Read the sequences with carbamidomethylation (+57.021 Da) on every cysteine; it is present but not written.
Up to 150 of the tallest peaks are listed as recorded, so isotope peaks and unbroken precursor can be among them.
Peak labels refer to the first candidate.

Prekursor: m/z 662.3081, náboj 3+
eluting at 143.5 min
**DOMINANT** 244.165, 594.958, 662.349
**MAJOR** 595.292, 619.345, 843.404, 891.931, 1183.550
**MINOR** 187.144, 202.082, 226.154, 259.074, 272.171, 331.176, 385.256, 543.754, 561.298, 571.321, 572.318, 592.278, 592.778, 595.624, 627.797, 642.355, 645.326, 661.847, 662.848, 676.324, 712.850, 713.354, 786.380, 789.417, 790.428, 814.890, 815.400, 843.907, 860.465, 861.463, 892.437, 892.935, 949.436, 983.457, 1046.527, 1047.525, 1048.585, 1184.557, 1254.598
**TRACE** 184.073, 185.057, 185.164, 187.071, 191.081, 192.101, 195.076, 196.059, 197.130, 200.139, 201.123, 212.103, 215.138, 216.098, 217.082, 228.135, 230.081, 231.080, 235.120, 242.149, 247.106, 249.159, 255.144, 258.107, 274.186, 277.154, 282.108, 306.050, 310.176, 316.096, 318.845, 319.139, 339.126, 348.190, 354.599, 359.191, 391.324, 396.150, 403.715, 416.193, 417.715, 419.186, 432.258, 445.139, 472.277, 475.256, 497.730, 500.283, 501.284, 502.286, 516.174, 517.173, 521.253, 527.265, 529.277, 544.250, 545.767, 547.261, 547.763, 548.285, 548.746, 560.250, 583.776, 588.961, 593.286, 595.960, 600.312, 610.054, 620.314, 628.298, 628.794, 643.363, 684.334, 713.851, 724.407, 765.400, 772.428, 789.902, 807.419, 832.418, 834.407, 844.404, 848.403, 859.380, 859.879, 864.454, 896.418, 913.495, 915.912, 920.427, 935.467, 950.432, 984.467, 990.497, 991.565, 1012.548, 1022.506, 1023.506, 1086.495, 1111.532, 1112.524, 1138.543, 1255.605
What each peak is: b(2)-H2O = 185.057; PGG internal = 212.103; GIA internal = 242.149; y(2) = 274.186; b(3)-H2O = 282.108; GGFG internal = 319.139; b(4)-H2O = 339.126; b(5)-H2O = 396.150; PGGFG internal = 416.193; y(4) = 432.258; PGGFGI internal = 529.277; y(9)^2 = 543.754; y(5) = 561.298; y(10)^2 = 592.278; y(10)^2 isotope = 592.778; y(17)^3 = 594.958; y(17)^3 isotope = 595.292; y(17)^3 2nd isotope = 595.624; y(17)^3 3rd isotope = 595.960; y(11)^2 = 627.797; y(11)^2 isotope = 628.298; y(11)^2 2nd isotope = 628.794; y(6) = 676.324; y(12)^2 = 684.334; y(13)^2 = 712.850; y(13)^2 isotope = 713.354; y(13)^2 2nd isotope = 713.851; y(14)^2 = 786.380; y(7) = 789.417; y(7) isotope = 790.428; y(15)^2 = 814.890; y(16)-H2O^2 = 834.407; y(16)^2 = 843.404; y(16)^2 isotope = 843.907; y(16)^2 2nd isotope = 844.404; y(17)^2 = 891.931; y(17)^2 isotope = 892.437; y(17)^2 2nd isotope = 892.935; y(8) = 949.436; y(8) isotope = 950.432; y(9) = 1086.495; y(10) = 1183.550; y(10) isotope = 1184.557; y(11) = 1254.598; y(11) isotope = 1255.605
Shortlist:
1) SN[Deamidated]PGGFGIAPHCLDEGTVR | more likely than not, 70%
2) SNPGGFGIAPHCLDEGTVR at M+1 | less likely, 25%
Either deamidation, or the instrument picked a heavier isotope.
Source protein: Centromere protein V (CENPV, Q7Z7K6)
Position in protein: 229-247
Organism: Homo sapiens
Precursor neutral mass: 1983.902 Da

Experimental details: The sample analysed here came from Homo sapiens. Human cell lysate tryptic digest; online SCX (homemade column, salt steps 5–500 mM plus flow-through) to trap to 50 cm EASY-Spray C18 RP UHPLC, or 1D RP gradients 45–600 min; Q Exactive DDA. Experimental condition: material: cell lysate tryptic digest; method: 1D RP UHPLC-MS/MS, 480 min gradient. Digested with trypsin. Fragmentation = HCD.